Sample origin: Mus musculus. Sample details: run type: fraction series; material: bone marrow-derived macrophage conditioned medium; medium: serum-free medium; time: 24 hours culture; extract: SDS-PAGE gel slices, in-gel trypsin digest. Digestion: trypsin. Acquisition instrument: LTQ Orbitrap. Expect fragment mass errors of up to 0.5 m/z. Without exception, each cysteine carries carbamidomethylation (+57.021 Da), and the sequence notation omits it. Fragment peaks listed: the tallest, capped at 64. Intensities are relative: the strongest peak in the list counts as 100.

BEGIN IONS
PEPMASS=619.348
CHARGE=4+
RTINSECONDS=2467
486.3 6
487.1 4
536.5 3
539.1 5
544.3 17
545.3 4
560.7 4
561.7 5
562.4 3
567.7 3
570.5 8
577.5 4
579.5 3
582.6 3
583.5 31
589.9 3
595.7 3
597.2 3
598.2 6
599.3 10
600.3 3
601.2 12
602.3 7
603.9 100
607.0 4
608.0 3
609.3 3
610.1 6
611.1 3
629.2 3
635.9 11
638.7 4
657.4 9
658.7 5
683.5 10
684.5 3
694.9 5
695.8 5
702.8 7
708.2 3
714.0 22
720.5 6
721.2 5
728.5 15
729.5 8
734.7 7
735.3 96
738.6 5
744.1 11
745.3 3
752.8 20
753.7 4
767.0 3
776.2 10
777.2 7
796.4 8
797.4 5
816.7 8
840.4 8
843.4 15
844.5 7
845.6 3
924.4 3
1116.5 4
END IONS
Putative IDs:
1) SGKPAELLKM[Oxidation]FGIDKDAIVQAVK - very high
Modified residues: oxidation on M10
Formula: C111H188N28O33S
Monoisotopic mass: 2473.3614 Da
Bonds covered: 9 of 22
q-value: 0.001
Organism: Mus musculus
Observed mass: 2473.363 Da
Assigned peaks: y5 = 544.3; y5+i = 545.3; y17^3 = 635.9; y6 = 657.4; b7 = 683.5; b7+i = 684.5; y7 = 728.5; y7+i = 729.5; b14^2 = 752.8; y14^2 = 776.2; b8 = 796.4; b8+i = 797.4; b15^2 = 816.7; y15^2 = 840.4; y8 = 843.4; y8+i = 844.5